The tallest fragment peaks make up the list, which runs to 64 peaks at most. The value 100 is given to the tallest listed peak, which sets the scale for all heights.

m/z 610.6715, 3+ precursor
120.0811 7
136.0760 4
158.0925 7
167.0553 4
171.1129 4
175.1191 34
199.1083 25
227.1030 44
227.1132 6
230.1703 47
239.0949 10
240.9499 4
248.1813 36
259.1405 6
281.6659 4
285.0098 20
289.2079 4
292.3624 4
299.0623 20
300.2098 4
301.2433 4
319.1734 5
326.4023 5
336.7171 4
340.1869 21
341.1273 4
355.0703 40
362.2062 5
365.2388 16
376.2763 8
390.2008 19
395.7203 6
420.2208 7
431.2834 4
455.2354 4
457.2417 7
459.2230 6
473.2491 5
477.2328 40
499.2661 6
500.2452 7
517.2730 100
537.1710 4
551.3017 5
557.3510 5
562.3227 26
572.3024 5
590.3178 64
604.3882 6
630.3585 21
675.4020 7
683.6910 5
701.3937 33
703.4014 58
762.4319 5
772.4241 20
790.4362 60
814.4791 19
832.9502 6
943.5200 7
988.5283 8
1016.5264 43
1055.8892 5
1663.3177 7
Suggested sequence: (+229.16)-C(+57.02)SILSPELALPTGSR (very high)
Mods: a TMT 6/10/11-plex tag on the N-terminus and carbamidomethylation on C1 | Elemental formula: C76[13C]4H137N20[15N]O25S | Monoisotopic mass: 1828.9920 Da | Precursor error: +0.4 ppm | Bonds covered: 13 of 14 | Taxon: Homo sapiens | Order not shown by the fragments: G13-S14
Peak labels: {"y1-17": 158.0925, "internal-PT-28": 171.1129, "y1": 175.1191, "internal-PT": 199.1083, "internal-PE": 227.1030, "tag ion": 230.1703, "y5^2": 259.1405, "y3": 319.1734, "internal-PEL": 340.1869, "a1": 362.2062, "b1": 390.2008, "y4": 420.2208, "b2-18": 459.2230, "b2": 477.2328, "y5-18": 499.2661, "y5-17": 500.2452, "y5": 517.2730, "a3": 562.3227, "b3-18": 572.3024, "b3": 590.3178, "y6": 630.3585, "a4": 675.4020, "y7": 701.3937, "b4": 703.4014, "b5-18": 772.4241, "b5": 790.4362, "y8": 814.4791, "y9": 943.5200, "a7": 988.5283, "b7": 1016.5264}

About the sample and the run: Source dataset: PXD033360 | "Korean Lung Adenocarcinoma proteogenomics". Organism(s): Homo sapiens. Sample conditions: material: lung tissue; clinical group: never-smoker lung adenocarcinoma without EGFR or ALK alteration; extract: tryptic peptides, high-pH reversed-phase fraction, global proteome; fraction: 6. The sample was digested using trypsin. Spectra from Q Exactive, fragmentation method HCD.